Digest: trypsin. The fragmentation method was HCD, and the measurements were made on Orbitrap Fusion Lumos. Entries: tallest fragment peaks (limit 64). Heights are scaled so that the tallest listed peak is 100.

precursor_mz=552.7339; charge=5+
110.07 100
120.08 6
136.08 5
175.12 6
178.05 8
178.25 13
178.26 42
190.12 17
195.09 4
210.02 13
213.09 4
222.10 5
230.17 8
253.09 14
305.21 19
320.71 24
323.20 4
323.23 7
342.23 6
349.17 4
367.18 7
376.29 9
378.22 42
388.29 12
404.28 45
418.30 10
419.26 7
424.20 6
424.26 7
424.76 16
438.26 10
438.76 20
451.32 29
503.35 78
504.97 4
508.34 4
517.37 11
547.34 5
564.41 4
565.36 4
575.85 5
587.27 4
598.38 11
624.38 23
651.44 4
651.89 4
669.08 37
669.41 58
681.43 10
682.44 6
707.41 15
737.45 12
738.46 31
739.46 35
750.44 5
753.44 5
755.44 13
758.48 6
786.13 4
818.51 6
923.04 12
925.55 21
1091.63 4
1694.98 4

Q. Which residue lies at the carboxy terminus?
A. Lysine (K)

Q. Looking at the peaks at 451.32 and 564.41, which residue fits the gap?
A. Taking the difference yields 113.09, in agreement with leucine or isoleucine (L/I), residue mass 113.08.

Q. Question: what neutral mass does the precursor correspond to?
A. By the relation M = (m/z − 1.00728) × 5, M is 2758.633 Da.

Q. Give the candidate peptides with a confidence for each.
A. (+304.21)-VVHDPDK(+304.21)LPPREGFLK(+304.21)
Estimated confidence: very strong
Close rivals: none

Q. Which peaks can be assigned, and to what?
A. 110.07 (imm H), 120.08 (imm F), 213.09 (int. DP), 253.09 (int. HD), 305.21 (cleaved tag), 320.71 (b3^2), 376.29 (a1), 378.22 (b4^2), 404.28 (b1), 451.32 (y1), 503.35 (b2), 504.97 (b8^3), 564.41 (y2), 575.85 (y7^2), 598.38 (y10^3), 624.38 (y8^2), 669.08 (y12^3), 669.41 (y12^3+i), 707.41 (y13^3), 755.44 (b4), 758.48 (int. PDK(+304.21)L), 786.13 (y15^3)

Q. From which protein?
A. Mitochondrial inner membrane protein OXA1L (Oxa1l, Q8BGA9), residues 343 to 358.

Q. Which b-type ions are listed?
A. b1, b2, b3, b4 and b8.

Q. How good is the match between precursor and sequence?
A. The m/z should be 552.7336 in theory, so the error is +0.6 ppm.